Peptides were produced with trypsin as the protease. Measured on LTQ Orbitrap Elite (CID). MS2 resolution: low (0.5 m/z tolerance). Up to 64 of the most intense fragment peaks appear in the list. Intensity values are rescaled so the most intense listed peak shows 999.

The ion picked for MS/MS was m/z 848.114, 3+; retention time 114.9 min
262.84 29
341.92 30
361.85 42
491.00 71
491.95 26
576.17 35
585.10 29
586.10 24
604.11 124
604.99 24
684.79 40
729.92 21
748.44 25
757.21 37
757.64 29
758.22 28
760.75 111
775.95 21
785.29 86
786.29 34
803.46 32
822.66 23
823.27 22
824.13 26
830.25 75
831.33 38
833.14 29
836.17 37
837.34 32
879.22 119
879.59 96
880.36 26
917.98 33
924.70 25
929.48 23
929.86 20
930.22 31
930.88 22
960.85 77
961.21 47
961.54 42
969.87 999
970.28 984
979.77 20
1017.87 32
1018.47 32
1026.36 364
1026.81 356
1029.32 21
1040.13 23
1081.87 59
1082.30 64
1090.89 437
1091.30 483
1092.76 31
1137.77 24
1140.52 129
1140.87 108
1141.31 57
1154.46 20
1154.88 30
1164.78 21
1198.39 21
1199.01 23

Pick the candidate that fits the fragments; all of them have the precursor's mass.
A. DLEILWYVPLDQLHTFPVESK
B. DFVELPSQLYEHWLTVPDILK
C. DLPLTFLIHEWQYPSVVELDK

(B)

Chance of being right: 0.99
Peak identities: 262.84 -> b2+; 491.00 -> b4+; 491.95 -> b4+ iso1; 585.10 -> y5+; 604.11 -> b5+; 604.99 -> b5+ iso1; 729.92 -> b12++; 757.21 -> y12++; 760.75 -> y19+++; 785.29 -> y7+; 786.29 -> y7+ iso1; 879.22 -> b14++; 929.86 -> b15++; 969.87 -> y16++; 1026.36 -> y17++; 1029.32 -> b9+; 1091.30 -> y18++; 1140.52 -> y19++